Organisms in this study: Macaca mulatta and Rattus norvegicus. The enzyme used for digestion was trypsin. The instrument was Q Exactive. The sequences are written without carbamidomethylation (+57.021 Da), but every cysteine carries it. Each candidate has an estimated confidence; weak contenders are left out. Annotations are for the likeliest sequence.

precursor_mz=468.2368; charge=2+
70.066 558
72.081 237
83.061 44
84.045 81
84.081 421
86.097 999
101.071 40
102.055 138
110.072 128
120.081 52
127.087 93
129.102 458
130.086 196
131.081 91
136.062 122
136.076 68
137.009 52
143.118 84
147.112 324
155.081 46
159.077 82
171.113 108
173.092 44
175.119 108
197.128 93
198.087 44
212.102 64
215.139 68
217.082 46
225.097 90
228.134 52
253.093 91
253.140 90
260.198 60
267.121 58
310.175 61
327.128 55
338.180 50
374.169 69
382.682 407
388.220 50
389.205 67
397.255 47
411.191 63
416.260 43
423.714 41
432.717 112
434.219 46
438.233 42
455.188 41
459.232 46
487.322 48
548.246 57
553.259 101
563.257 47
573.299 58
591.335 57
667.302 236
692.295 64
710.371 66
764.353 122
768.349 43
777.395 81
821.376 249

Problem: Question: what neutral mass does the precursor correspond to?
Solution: By the relation M = (m/z − 1.00728) × 2, M is 934.459 Da.

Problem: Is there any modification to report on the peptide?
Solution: None to report.

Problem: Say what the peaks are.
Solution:
ion	m/z
y(1)	147.112
y(2)	260.198
y(3)	397.255
y(5)	591.335
y(7)	777.395
y(7)^2	389.205
y(8)^2	432.717
b(2)	159.077
y(1)-H2O	129.102
y(1)-NH3	130.086
y(8)-H2O^2	423.714
b(3)-H2O	198.087
b(4)-H2O	327.128
a(2)	131.081
p-H2O^2	459.232
E-H2O immonium	84.045
K-NH3 immonium	84.081
L/I immonium	86.097
E immonium	102.055
H immonium	110.072

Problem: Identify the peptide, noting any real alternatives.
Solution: ASGEGHHLK
ID confidence: probable, 90%
Probably co-isolated: LGPNDQYK, 2+, precursor 467.73. Ions: b(2) 171.113, y(2) 310.175, y(3) 438.233, y(4) 553.259, y(5) 667.302, y(6) 764.353, y(7) 821.376